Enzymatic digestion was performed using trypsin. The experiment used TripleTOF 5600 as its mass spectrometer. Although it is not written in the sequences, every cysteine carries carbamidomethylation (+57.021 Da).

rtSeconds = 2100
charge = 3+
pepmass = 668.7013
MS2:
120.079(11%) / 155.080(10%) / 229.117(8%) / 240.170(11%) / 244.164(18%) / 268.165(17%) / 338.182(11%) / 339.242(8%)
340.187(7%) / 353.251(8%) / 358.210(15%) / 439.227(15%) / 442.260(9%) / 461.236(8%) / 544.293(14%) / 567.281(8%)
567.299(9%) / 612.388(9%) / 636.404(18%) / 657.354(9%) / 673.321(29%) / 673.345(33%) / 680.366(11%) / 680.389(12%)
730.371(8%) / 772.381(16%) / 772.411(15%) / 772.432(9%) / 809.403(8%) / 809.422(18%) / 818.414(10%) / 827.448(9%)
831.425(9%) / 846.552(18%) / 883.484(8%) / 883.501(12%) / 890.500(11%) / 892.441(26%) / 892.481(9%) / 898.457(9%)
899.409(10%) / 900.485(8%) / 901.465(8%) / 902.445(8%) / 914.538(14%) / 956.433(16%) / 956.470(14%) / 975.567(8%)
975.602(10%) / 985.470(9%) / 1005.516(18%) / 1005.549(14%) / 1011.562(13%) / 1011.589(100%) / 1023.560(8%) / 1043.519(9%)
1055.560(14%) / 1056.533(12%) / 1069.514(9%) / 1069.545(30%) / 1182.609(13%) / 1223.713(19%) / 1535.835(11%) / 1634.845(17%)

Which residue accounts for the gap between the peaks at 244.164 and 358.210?
The match is asparagine (N): gap 114.046, residue mass 114.043.

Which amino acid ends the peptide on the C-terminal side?
K = lysine.

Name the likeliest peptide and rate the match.
SPLKPLPLEEQVEWNPK
Match probability: 99%
Next best: none close

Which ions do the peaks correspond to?
- y2, 244.16
- y3, 358.21
- y4, 544.29
- b6, 636.40
- y5, 673.32
- y6, 772.41
- b8, 846.55
- b9, 975.60

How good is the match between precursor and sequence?
theoretical_mz=668.6982; error=+4.6 ppm.

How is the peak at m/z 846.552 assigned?
The peak at m/z 846.552 comes from b8, that is, the first 8 residues (SPLKPLPL), charge 1+.